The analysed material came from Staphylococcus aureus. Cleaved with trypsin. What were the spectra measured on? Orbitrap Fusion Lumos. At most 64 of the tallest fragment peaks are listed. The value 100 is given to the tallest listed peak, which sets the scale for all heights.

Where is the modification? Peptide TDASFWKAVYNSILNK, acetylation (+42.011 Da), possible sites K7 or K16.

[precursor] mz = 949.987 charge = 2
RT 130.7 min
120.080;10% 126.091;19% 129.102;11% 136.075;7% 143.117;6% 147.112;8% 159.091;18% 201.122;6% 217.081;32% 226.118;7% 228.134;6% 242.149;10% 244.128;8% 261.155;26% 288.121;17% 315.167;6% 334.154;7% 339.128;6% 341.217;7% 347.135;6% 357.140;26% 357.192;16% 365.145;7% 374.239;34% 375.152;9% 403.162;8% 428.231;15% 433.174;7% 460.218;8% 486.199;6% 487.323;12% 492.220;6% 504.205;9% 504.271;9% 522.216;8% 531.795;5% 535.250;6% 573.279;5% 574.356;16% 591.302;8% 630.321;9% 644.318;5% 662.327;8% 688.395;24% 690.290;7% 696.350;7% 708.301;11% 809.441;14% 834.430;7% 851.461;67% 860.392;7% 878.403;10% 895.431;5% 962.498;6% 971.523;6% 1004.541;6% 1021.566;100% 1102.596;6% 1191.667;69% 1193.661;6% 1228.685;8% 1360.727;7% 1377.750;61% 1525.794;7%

The observation of y3 at 374.239, y7 at 851.461 and y9 at 1021.566 is consistent with K7 and inconsistent with K16. So it is K7: TDASFWK[Acetyl]AVYNSILNK.

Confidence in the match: strong
Fragment annotation: {"120.08": "imm F", "126.09": "imm K(ac)-NH3", "129.10": "y1-H2O", "136.08": "imm Y", "143.12": "imm K(ac)", "147.11": "y1", "159.09": "imm W", "201.12": "internal SI", "217.08": "b2", "228.13": "internal LN", "242.15": "internal K[Acetyl]A", "244.13": "y2-NH3", "261.16": "y2", "288.12": "b3", "315.17": "internal NSI", "334.15": "internal FW", "341.22": "internal K[Acetyl]AV", "347.14": "internal YNS-H2O", "357.14": "b4-H2O", "357.19": "internal WK[Acetyl]", "365.15": "internal YNS", "374.24": "y3", "375.15": "b4", "428.23": "internal WK[Acetyl]A", "487.32": "y4", "492.22": "internal ASFW", "504.21": "b5-H2O", "522.22": "b5", "574.36": "y5", "688.40": "y6", "690.29": "b6-H2O", "708.30": "b6", "834.43": "y7-NH3", "851.46": "y7", "860.39": "b7-H2O", "878.40": "b7", "1004.54": "y9-NH3", "1021.57": "y9", "1191.67": "y10", "1360.73": "y11-NH3", "1377.75": "y11"}